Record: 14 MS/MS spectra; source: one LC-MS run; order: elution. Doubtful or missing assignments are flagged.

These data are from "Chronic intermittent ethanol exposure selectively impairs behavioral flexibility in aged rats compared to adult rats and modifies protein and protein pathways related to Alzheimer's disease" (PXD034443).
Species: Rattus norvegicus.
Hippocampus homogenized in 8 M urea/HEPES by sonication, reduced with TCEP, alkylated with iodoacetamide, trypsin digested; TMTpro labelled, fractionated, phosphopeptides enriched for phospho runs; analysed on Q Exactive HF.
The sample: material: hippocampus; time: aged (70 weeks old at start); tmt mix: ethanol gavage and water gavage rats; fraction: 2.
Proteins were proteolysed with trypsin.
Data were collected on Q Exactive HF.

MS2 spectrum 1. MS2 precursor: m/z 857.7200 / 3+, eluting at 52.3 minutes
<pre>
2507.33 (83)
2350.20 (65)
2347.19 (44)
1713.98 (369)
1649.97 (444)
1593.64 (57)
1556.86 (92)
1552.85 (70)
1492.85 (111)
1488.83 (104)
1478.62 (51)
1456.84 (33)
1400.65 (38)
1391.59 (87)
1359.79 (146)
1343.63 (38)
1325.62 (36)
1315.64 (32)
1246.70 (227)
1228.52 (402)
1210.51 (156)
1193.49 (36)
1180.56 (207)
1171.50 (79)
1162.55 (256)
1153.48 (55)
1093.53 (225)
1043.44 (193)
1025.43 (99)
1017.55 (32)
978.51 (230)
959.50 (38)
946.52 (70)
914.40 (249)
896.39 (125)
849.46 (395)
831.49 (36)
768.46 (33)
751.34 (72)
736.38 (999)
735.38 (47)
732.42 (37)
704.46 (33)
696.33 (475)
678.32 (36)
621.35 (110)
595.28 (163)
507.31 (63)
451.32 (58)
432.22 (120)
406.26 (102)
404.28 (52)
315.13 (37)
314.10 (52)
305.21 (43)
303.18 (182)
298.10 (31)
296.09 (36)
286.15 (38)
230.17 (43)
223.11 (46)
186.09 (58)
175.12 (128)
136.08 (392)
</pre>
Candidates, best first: {"[+304.2071]-TTNDLEDSYGQEW[+31.9898]TYEQR": 0.90}
Fragment assignments:
136.08 → imm. Y
175.12 → y1
186.09 → internal-GQ
286.15 → y2-NH3
303.18 → y2
305.21 → intact tag
315.13 → internal-GQE
406.26 → b1
432.22 → y3
507.31 → b2
595.28 → y4
621.35 → b3
678.32 → y5-H2O
696.33 → y5
736.38 → b4
849.46 → b5
896.39 → y6-H2O
914.40 → y6
978.51 → b6
1025.43 → y7-H2O
1043.44 → y7
1093.53 → b7
1153.48 → y8-H2O
1162.55 → b8-H2O
1171.50 → y8
1180.56 → b8
1210.51 → y9-H2O
1228.52 → y9
1315.64 → a9
1325.62 → b9-H2O
1343.63 → b9
1391.59 → y10
1400.65 → b10
1478.62 → y11
1593.64 → y12

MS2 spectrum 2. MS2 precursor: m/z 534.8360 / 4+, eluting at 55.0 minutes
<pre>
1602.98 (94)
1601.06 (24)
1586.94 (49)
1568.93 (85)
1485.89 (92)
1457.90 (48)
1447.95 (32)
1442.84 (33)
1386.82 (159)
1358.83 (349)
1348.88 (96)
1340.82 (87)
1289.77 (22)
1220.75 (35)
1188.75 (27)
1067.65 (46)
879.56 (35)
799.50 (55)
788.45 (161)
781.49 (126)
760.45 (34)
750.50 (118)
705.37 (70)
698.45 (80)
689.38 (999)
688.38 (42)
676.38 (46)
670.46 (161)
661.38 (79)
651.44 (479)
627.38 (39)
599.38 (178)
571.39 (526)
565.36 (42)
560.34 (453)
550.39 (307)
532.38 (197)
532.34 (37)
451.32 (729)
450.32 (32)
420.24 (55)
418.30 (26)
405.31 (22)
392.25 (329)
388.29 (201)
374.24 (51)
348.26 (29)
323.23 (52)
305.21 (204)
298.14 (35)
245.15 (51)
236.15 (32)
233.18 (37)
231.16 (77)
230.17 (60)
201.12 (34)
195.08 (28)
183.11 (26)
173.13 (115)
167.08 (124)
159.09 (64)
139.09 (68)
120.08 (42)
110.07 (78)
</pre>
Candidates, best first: {"[+304.2071]-SPAEVK[+304.2071]S[-18.0106]PVTVK[+304.2071]": 0.90}
Fragment assignments:
139.09 → internal-S[-18.0106]P-CO
167.08 → internal-S[-18.0106]P
173.13 → internal-VT-CO
183.11 → internal-VT-H2O
201.12 → internal-VT
298.14 → internal-PAE
305.21 → intact tag
392.25 → b1
451.32 → y1
532.34 → a3
532.38 → y2-H2O
550.39 → y2
560.34 → b3
599.38 → internal-K[+304.2071]S[-18.0106]P
651.44 → y3
661.38 → a4
689.38 → b4
698.45 → internal-VK[+304.2071]S[-18.0106]P
750.50 → y4
760.45 → a5
788.45 → b5
1220.75 → b6
1289.77 → b7
1348.88 → y7
1358.83 → a8
1386.82 → b8
1447.95 → y8
1457.90 → a9
1485.89 → b9
1568.93 → b10-H2O
1586.94 → b10

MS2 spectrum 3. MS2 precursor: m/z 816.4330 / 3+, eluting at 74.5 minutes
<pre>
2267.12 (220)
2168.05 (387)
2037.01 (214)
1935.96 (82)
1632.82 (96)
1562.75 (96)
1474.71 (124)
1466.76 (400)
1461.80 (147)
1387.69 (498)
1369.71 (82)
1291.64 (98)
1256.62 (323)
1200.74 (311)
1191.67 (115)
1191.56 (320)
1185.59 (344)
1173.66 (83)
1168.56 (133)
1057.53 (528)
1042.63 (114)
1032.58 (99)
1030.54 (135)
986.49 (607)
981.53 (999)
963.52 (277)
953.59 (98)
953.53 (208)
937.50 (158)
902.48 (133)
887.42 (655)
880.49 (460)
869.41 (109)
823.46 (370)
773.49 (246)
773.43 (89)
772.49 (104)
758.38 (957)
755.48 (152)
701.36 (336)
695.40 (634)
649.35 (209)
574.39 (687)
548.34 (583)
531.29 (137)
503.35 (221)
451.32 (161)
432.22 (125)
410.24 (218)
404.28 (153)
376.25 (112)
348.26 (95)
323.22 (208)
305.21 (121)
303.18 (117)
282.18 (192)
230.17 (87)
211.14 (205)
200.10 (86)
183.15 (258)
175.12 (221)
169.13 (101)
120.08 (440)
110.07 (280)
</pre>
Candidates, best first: {"[+304.2071]-ATAFQGTPLAQAVEGPSENVR": 0.99}
Fragment assignments:
120.08 → imm. F
175.12 → y1
183.15 → internal-PL-CO
200.10 → internal-AQ
211.14 → internal-PL
282.18 → internal-PLA
305.21 → intact tag
348.26 → a1
376.25 → b1
410.24 → internal-PLAQ
548.34 → b3
695.40 → b4
701.36 → y6
758.38 → y7
823.46 → b5
869.41 → y8-H2O
880.49 → b6
887.42 → y8
953.53 → a7
963.52 → b7-H2O
981.53 → b7
986.49 → y9
1057.53 → y10
1168.56 → y11-NH3
1173.66 → b9-H2O
1185.59 → y11
1191.67 → b9
1256.62 → y12
1369.71 → y13
1461.80 → b12
1466.76 → y14

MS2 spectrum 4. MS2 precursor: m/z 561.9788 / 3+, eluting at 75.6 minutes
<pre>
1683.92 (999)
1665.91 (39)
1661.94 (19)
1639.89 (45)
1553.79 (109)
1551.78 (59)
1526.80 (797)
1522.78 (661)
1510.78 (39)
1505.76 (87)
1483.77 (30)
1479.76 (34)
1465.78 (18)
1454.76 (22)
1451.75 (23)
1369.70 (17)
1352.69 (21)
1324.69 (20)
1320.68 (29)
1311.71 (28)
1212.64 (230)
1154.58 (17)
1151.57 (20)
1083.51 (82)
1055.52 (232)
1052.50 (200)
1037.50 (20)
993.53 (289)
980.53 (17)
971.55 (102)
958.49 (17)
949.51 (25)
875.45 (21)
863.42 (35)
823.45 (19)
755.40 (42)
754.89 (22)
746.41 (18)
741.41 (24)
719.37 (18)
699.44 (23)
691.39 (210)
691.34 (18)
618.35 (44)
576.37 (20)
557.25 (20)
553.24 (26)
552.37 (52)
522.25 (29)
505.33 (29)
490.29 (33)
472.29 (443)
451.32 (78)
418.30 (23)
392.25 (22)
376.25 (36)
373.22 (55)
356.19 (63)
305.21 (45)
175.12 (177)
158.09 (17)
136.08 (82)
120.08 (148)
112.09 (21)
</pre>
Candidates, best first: {"[+304.2071]-SLADLTAVDVPTR plus a sodium ion in place of a proton (+21.982 Da), site not determined": 0.90}
Fragment assignments:
112.09 → imm. R-NH3
158.09 → y1-NH3
175.12 → y1
305.21 → intact tag
356.19 → y3-NH3
373.22 → y3
392.25 → b1
472.29 → y4
505.33 → b2
576.37 → b3
971.55 → y9
980.53 → b7-H2O
1212.64 → b9
1311.71 → b10
1683.92 → parent

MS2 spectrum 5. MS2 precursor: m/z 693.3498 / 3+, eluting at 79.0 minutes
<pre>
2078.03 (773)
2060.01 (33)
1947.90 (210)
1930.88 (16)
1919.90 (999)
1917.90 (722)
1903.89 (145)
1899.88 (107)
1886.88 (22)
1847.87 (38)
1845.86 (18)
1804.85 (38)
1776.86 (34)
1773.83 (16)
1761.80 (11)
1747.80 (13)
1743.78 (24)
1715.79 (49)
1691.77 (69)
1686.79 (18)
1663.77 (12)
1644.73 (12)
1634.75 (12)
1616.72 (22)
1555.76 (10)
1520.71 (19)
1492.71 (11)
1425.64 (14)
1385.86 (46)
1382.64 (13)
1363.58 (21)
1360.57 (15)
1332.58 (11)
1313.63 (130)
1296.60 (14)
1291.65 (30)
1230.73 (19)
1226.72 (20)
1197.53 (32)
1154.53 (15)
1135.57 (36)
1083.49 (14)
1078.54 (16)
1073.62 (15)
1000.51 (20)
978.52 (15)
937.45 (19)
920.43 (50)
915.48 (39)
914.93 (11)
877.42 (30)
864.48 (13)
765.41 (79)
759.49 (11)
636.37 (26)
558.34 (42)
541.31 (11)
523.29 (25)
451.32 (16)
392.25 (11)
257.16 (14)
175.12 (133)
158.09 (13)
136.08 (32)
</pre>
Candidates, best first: no peptide assigned

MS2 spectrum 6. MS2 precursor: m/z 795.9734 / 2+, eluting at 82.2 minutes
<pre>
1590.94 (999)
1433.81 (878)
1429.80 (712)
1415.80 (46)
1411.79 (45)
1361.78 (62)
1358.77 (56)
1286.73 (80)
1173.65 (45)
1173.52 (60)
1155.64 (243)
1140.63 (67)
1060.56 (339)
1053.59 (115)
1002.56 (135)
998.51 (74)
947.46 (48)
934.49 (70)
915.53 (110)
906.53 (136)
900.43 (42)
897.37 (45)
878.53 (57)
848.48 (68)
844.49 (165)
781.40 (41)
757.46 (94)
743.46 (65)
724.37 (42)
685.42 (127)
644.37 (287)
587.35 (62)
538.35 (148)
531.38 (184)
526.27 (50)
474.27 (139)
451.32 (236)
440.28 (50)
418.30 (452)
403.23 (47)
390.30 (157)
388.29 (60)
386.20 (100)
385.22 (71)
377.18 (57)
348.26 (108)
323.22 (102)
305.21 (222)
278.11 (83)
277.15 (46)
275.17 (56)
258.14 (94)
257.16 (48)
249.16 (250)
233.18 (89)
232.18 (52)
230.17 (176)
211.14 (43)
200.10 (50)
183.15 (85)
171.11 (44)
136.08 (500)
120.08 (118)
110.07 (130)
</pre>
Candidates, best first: {"[+304.2071]-LIET[-18.0106]YFSK[+304.2071]": 0.60, "[+304.2071]-LIE[-18.0106]TYFSK[+304.2071]": 0.30}
The doubt is over which residue is modified.
Fragment assignments for the leading candidate:
120.08 → imm. F
136.08 → imm. Y
305.21 → intact tag
390.30 → a1
418.30 → b1
451.32 → y1
531.38 → b2
538.35 → y2
685.42 → y3
743.46 → b4
848.48 → y4
878.53 → a5
906.53 → b5
1053.59 → b6
1060.56 → y6
1140.63 → b7
1155.64 → y7-H2O
1173.65 → y7
1590.94 → parent

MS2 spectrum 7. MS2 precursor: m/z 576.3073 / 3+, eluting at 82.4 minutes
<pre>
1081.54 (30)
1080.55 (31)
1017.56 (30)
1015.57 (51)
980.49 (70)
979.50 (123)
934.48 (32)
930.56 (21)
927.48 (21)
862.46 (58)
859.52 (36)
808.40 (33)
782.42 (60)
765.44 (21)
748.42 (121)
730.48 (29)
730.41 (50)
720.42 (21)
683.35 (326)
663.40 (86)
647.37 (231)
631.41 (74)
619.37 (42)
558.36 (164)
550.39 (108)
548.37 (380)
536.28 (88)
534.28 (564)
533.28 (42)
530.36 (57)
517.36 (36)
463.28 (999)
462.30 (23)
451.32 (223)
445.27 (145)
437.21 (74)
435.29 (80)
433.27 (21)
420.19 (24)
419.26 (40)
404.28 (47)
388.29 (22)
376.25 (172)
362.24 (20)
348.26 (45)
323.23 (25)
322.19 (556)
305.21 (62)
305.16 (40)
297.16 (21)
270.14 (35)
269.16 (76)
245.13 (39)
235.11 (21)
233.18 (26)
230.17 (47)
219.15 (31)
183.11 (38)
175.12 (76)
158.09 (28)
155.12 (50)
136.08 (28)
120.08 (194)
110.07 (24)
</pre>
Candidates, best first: {"[+304.2071]-GGDLTNT[-18.0106]VFVDFR": 0.90}
Fragment assignments:
120.08 → imm. F
155.12 → internal-T[-18.0106]V-CO
158.09 → y1-NH3
175.12 → y1
183.11 → internal-T[-18.0106]V
297.16 → internal-NT[-18.0106]V
305.16 → y2-NH3
305.21 → intact tag
322.19 → y2
362.24 → b1
419.26 → b2
420.19 → y3-NH3
437.21 → y3
534.28 → b3
536.28 → y4
619.37 → a4
647.37 → b4
683.35 → y5
720.42 → a5
730.41 → b5-H2O
748.42 → b5
782.42 → y6
862.46 → b6
927.48 → b7-H2O
979.50 → y8
1080.55 → y9

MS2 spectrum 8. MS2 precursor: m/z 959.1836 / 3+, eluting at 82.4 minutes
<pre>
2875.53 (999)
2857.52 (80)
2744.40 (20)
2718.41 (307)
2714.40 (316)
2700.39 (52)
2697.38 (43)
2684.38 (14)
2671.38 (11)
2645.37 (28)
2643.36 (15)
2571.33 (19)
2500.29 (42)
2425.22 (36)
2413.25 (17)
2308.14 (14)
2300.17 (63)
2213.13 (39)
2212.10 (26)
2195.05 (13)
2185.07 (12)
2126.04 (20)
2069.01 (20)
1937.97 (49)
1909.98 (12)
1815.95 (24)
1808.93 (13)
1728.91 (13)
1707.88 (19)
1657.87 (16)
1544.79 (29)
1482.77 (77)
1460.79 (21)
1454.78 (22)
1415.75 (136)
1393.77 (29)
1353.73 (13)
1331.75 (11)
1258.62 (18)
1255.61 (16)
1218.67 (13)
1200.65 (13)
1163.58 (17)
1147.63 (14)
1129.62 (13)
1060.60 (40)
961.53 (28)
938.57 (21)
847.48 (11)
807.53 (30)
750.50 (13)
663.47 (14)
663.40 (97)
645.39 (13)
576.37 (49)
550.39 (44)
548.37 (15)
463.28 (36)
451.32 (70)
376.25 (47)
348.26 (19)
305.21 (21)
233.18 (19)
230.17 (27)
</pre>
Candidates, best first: {"[+304.2071]-ASISPSNVSALEPQTEMGSIVK[+304.2071] and a sodium ion in place of a proton (+21.982 Da), position not fixed by the fragments": 0.90}
Fragment assignments:
305.21 → intact tag
348.26 → a1
376.25 → b1
451.32 → y1
463.28 → b2
548.37 → a3
550.39 → y2
576.37 → b3
645.39 → b4-H2O
663.40 → b4
663.47 → y3
750.50 → y4
807.53 → y5
847.48 → b6
938.57 → y6
961.53 → b7
1060.60 → b8
1129.62 → b9-H2O
1147.63 → b9
1200.65 → b10-H2O
1218.67 → b10
1331.75 → b11
1393.77 → y10
1454.78 → a12
1482.77 → b12
1544.79 → y11
1657.87 → y12
1707.88 → b14
1728.91 → y13
1808.93 → b15
1815.95 → y14
1909.98 → a16
1937.97 → b16
2069.01 → b17
2126.04 → b18
2195.05 → b19-H2O
2213.13 → y18
2300.17 → y19
2308.14 → b20-H2O
2413.25 → y20
2425.22 → b21
2500.29 → y21
2875.53 → parent

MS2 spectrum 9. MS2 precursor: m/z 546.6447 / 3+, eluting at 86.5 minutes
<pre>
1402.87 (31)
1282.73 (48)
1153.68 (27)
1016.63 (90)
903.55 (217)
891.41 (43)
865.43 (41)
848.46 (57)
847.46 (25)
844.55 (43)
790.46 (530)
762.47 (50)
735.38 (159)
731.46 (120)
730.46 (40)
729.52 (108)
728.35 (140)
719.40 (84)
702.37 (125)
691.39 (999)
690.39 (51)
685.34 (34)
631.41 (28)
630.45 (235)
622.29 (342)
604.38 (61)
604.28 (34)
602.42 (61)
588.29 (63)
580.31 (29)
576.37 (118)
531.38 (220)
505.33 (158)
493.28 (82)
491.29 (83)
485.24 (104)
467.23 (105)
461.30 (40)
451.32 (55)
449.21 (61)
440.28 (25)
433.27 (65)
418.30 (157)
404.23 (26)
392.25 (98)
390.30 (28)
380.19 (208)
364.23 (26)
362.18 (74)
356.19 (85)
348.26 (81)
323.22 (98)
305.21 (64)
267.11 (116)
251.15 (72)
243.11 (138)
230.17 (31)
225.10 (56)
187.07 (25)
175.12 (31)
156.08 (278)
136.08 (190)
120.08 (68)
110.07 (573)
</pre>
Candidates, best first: {"[+304.2071]-SLADVIIHEISH": 0.99}
Fragment assignments:
110.07 → imm. H
156.08 → y1
187.07 → internal-AD
225.10 → y2-H2O
243.11 → y2
251.15 → internal-IH
267.11 → internal-HE
305.21 → intact tag
356.19 → y3
362.18 → internal-IHE-H2O
364.23 → internal-IIH
380.19 → internal-IHE
392.25 → b1
467.23 → y4-H2O
485.24 → y4
493.28 → internal-IIHE
505.33 → b2
576.37 → b3
604.28 → y5-H2O
622.29 → y5
691.39 → b4
735.38 → y6
762.47 → a5
790.46 → b5
848.46 → y7
903.55 → b6
1016.63 → b7
1153.68 → b8
1282.73 → b9

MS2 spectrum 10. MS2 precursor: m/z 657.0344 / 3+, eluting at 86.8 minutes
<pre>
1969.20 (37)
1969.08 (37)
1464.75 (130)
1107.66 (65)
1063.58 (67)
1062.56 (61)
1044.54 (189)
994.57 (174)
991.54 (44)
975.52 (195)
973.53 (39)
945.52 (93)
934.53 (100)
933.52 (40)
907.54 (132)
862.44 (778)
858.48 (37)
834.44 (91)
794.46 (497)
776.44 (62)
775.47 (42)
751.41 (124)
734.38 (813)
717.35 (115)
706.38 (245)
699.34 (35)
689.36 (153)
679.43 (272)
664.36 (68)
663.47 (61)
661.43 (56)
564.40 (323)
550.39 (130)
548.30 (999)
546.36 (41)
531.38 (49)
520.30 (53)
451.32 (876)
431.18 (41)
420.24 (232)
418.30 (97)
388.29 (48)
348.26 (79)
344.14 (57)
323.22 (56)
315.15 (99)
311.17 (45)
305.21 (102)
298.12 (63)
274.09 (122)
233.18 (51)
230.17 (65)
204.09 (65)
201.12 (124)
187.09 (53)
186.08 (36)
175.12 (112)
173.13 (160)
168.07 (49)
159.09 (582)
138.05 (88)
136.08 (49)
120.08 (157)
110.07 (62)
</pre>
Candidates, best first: {"[+304.2071]-N[+0.9840]QWQLSLDDLK[+304.2071]": 0.99}
Fragment assignments:
159.09 → imm. W
173.13 → internal-LS-CO
201.12 → internal-LS
305.21 → intact tag
315.15 → internal-QW
344.14 → internal-LDD
420.24 → b1
431.18 → internal-SLDD
451.32 → y1
520.30 → a2
548.30 → b2
564.40 → y2
661.43 → y3-H2O
679.43 → y3
706.38 → a3
717.35 → b3-NH3
734.38 → b3
776.44 → y4-H2O
794.46 → y4
834.44 → a4
862.44 → b4
907.54 → y5
975.52 → b5
994.57 → y6
1044.54 → b6-H2O
1062.56 → b6
1107.66 → y7
1969.08 → parent

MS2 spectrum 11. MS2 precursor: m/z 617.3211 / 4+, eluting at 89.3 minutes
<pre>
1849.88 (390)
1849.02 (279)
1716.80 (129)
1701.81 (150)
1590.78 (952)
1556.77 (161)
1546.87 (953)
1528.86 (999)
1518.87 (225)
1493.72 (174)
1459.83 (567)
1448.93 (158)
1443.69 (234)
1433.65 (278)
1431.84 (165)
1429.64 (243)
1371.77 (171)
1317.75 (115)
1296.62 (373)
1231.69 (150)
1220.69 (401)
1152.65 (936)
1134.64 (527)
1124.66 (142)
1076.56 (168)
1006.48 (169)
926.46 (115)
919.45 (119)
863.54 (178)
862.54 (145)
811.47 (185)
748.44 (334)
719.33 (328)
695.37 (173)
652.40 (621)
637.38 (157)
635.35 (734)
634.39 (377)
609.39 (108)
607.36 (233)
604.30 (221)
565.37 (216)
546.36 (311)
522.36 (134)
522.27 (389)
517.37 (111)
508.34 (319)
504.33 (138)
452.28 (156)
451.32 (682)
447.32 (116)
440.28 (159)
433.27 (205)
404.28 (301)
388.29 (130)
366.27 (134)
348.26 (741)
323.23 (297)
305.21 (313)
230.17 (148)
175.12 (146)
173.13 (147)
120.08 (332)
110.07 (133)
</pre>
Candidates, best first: {"[+304.2071]-C[+57.0215]GIIQPGEDFLC[+57.0215]LEGK[+304.2071] with a sodium ion in place of a proton (+21.982 Da) (unlocalised)": 0.90}
Fragment assignments:
120.08 → imm. F
305.21 → intact tag
451.32 → y1
508.34 → y2
522.27 → b2
607.36 → a3
635.35 → b3
637.38 → y3
748.44 → b4
1296.62 → b9
1443.69 → b10
1493.72 → y10
1556.77 → b11
1590.78 → y11
1701.81 → y12-NH3
1716.80 → b12

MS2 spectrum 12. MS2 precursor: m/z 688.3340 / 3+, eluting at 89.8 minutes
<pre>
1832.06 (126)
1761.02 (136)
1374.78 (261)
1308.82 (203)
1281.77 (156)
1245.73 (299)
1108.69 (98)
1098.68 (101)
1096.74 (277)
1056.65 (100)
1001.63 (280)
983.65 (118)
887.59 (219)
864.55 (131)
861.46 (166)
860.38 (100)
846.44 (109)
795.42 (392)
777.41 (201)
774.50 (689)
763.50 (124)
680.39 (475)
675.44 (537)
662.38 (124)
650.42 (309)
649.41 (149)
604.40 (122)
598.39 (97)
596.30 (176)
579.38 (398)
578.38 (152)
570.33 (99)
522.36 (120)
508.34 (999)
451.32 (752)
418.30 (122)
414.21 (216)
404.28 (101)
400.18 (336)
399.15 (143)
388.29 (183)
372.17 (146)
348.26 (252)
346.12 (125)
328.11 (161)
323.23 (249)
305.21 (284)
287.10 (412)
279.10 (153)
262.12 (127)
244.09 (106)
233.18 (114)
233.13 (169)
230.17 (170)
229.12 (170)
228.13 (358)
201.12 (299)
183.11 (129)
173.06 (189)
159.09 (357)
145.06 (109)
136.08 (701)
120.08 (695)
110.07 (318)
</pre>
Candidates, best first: {"LNWAFNMYDLDGDGK[+304.2071]": 0.90}
Fragment assignments:
120.08 → imm. F
136.08 → imm. Y
159.09 → imm. W
228.13 → b2
305.21 → intact tag
372.17 → internal-NWA
414.21 → b3
451.32 → y1
508.34 → y2
662.38 → y4-H2O
680.39 → y4
777.41 → y5-H2O
795.42 → y5
860.38 → b7-NH3

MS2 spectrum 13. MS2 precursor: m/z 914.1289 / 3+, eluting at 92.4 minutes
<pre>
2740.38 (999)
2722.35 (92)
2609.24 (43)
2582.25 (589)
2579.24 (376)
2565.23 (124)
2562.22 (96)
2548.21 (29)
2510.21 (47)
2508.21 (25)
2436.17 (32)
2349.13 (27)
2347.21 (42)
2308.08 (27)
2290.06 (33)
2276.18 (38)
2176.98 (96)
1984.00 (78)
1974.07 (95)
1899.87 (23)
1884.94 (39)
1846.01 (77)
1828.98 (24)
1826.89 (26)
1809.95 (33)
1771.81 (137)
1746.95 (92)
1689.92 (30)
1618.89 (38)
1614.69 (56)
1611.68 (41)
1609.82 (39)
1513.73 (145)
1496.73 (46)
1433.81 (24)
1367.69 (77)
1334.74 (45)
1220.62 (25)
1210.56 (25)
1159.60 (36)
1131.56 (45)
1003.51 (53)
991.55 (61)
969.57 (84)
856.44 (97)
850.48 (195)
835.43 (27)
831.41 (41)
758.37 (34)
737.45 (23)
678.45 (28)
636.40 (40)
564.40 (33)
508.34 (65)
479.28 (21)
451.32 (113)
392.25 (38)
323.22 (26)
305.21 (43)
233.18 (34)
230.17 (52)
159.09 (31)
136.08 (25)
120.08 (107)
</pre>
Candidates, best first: {"[+304.2071]-SSYDVFQLEFNDGAYNIK[+304.2071], carrying a sodium ion in place of a proton (+21.982 Da) at an undetermined site": 0.90}
Fragment assignments:
120.08 → imm. F
136.08 → imm. Y
305.21 → intact tag
392.25 → b1
451.32 → y1
479.28 → b2
564.40 → y2
678.45 → y3
856.44 → b5
969.57 → y6
1003.51 → b6
1131.56 → b7
1220.62 → y8
1367.69 → y9
1496.73 → y10
1609.82 → y11
1771.81 → b12
1884.94 → y13
1899.87 → b14
1984.00 → y14
2176.98 → b16
2290.06 → b17
2349.13 → y17
2740.38 → parent

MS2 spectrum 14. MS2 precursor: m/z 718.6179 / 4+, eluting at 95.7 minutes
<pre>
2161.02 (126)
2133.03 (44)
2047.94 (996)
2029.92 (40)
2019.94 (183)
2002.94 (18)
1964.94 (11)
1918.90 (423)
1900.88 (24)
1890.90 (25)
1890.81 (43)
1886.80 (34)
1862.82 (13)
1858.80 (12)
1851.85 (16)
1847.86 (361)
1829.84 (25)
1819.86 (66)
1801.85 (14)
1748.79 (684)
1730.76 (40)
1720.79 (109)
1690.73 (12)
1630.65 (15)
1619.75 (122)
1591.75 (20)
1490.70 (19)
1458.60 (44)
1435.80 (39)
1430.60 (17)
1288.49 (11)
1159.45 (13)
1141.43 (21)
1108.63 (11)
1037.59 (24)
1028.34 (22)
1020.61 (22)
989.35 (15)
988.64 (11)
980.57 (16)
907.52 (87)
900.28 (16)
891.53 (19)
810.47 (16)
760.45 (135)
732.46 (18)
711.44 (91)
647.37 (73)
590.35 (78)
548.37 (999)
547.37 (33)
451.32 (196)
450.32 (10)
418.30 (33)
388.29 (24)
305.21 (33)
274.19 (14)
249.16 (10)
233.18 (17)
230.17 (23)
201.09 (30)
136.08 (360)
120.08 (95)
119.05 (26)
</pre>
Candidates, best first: {"[+304.2071]-LGDGLFLQC[+57.0215]C[+57.0215]EEVAELYPK[+304.2071], carrying a sodium ion in place of a proton (+21.982 Da) at an undetermined site": 0.90}
Fragment assignments:
120.08 → imm. F
136.08 → imm. Y
201.09 → internal-AE
305.21 → intact tag
418.30 → b1
451.32 → y1
548.37 → y2
590.35 → b3
647.37 → b4
711.44 → y3
732.46 → a5
760.45 → b5
907.52 → b6
1020.61 → b7
1591.75 → a11
1619.75 → b11
1720.79 → a12
1748.79 → b12
1819.86 → a13
1829.84 → b13-H2O
1847.86 → b13
1851.85 → y12
1890.90 → a14
1900.88 → b14-H2O
1918.90 → b14
1964.94 → y13
2019.94 → a15
2029.92 → b15-H2O
2047.94 → b15
2133.03 → a16
2161.02 → b16